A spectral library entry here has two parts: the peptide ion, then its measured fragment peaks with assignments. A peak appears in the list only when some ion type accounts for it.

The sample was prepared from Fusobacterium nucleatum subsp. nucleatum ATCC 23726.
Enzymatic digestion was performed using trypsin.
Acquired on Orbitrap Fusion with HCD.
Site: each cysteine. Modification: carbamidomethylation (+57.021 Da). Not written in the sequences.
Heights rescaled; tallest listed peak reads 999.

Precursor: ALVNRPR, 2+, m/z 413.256
112.087 156 imm R-NH3
157.134 999 a2
175.119 343 y1
185.129 393 b2
255.146 152 y2-NH3
272.172 262 y2
377.739 209 y6++
525.290 601 y4-NH3
624.358 702 y5-NH3
641.385 197 y5
Match confidence: secure